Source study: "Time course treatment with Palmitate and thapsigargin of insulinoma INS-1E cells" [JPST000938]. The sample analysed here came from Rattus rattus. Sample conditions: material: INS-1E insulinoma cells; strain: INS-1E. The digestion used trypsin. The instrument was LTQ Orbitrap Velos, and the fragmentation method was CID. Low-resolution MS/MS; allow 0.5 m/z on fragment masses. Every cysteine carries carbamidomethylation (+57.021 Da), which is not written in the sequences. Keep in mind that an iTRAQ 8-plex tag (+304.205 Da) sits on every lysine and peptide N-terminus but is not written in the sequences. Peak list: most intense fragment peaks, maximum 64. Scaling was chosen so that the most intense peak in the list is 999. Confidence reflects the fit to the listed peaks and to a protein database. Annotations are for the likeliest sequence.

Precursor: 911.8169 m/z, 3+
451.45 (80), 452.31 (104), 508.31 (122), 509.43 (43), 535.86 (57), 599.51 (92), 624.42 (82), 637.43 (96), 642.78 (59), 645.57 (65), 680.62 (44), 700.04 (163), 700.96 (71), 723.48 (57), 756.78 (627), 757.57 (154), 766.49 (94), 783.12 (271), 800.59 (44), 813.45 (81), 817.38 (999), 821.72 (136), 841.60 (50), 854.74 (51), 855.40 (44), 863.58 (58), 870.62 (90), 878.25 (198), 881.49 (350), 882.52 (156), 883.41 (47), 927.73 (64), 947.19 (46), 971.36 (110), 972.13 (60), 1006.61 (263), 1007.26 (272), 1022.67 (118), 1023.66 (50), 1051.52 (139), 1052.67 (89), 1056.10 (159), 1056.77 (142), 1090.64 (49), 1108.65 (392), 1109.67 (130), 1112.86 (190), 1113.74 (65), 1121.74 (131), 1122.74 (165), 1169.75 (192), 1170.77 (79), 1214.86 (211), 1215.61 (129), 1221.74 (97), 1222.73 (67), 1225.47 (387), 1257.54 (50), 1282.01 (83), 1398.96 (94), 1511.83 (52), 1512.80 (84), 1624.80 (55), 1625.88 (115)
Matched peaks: 756.78 b9++ | 1108.65 y8+ | 881.49 y5+ | 700.04 b8++ | 882.52 y5+ 13C | 1051.52 y7+ | 1121.74 b6+ | 1109.67 y8+ 13C | 508.31 y2+ | 1022.67 b5+ | 452.31 b1+ | 1221.74 y9+ | 637.43 y3+ | 766.49 y4+ | 1398.96 b8+ | 599.51 b2+ | 1052.67 y7+ 13C | 451.45 y1+ | 1222.73 y9+ 13C | 863.58 y5-H2O+ | 1624.80 b10+ | 1511.83 b9+ | 1023.66 b5+ 13C | 1090.64 y8-H2O+ | 509.43 y2+ 13C
Top candidate: FFPYYVYNIIGGLDEEGK with an M+1 precursor
P(correct): 0.70
Runners-up: FFPYYVYN[Deamidated]IIGGLDEEGK (confidence 0.15)
Protein match: Proteasome subunit beta (Psmb1, A0A8I5Y6U8)
Position in protein: 128-145
Neutral mass: 2732.429 Da (M+1 peak)